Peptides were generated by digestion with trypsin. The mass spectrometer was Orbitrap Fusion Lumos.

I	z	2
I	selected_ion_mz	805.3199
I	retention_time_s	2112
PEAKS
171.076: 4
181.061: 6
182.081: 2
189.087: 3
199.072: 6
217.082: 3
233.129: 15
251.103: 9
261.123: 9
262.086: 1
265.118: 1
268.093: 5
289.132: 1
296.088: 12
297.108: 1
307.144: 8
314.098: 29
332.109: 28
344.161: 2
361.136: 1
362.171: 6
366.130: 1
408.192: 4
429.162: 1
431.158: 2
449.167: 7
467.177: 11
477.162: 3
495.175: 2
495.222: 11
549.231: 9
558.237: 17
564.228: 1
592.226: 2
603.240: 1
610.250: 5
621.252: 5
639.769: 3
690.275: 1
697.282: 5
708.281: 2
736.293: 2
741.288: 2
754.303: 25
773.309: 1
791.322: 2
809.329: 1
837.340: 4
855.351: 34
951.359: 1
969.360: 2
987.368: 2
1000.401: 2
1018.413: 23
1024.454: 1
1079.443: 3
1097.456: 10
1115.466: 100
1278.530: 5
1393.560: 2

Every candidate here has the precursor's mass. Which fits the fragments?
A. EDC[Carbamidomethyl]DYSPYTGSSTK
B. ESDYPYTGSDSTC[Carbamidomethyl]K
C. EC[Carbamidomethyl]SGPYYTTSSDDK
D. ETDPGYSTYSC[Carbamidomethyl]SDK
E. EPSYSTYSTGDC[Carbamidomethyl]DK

Select B (ESDYPYTGSDSTC[Carbamidomethyl]K). Matched b and y ions stand at 0 for A, 17 for B, 1 for C, 1 for D and 1 for E.

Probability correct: 99%
Marked peaks:
1115.466: y10
855.351: y8
314.098: b3-18
332.109: b3
754.303: y7
1018.413: y9
558.237: y10(2+)
233.129: int. YP-28
495.222: y4
467.177: a4
1097.456: y10-18
549.231: y10-18(2+)
261.123: int. YP
307.144: y2
362.171: int. PYT
199.072: b2-18
610.250: y5
1278.530: y11
697.282: y6
621.252: int. PYTGSD
837.340: y8-18
408.192: y3
477.162: b4-18
189.087: a2
217.082: b2
639.769: y11(2+)
1393.560: y12
495.175: b4
344.161: int. PYT-18
736.293: y7-18
592.226: b5
289.132: y2-18
564.228: a5
361.136: int. TGSD
265.118: int. YT
366.130: int. SDY
262.086: int. TC[Carbamidomethyl]